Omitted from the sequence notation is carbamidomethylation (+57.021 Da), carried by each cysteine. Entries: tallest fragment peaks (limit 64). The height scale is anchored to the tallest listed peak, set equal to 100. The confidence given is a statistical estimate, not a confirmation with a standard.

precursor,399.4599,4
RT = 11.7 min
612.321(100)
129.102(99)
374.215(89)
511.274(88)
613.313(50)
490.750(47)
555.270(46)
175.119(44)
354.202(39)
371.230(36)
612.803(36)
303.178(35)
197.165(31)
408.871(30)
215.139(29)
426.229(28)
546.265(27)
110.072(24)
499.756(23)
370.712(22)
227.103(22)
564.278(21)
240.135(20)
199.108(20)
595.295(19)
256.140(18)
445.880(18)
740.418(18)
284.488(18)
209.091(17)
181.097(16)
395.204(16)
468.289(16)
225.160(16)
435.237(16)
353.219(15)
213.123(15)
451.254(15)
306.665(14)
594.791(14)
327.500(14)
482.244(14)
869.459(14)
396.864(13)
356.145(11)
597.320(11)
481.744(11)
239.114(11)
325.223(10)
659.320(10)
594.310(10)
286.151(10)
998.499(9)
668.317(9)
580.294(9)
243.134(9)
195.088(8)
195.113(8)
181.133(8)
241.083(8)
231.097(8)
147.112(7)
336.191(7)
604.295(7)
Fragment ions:
110.072,imm. H
175.119,y1
199.108,int. EP-CO
209.091,int. EP-H2O
215.139,int. IE-CO
225.160,b2-NH3
227.103,int. EP
239.114,int. TH
243.134,int. IE
256.140,y4(2+)
286.151,y2-NH3
303.178,y2
306.665,y5(2+)
353.219,b3-H2O
354.202,b3-NH3
356.145,int. EPE
370.712,y6(2+)
371.230,b3
374.215,y3
395.204,precursor-NH3(4+)
408.871,y10(3+)
426.229,y7-H2O(2+)
435.237,y7(2+)
451.254,b4-NH3
490.750,y8-H2O(2+)
499.756,y8(2+)
511.274,y4
555.270,y9-H2O(2+)
564.278,y9(2+)
580.294,b5-NH3
594.310,y5-H2O
595.295,y5-NH3
597.320,b5
604.295,y10-NH3(2+)
612.321,y5
612.803,y10(2+)
668.317,y11-H2O(2+)
740.418,y6
869.459,y7
998.499,y8
Candidates, best first:
1) KIEPEEEKTHAQR, 99%
Modifications: none
Elemental formula: C67H111N21O24
Calculated monoisotopic mass: 1593.8111 Da
Mass error: -0.4 ppm
Bonds covered: 10 of 12
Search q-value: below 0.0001
Order not shown by the fragments: K1-E3

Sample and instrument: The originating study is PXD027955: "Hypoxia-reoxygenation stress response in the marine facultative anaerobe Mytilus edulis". Origin (species): Mytilus edulis. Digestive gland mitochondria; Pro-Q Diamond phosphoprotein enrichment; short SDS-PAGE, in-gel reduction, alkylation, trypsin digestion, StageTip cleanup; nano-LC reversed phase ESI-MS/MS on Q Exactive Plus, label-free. The sample: material: digestive gland mitochondria; extract: phosphoprotein enrichment; treatment: hypoxia-reoxygenation (10 min anoxia, 15 min reoxygenation). Protease: trypsin.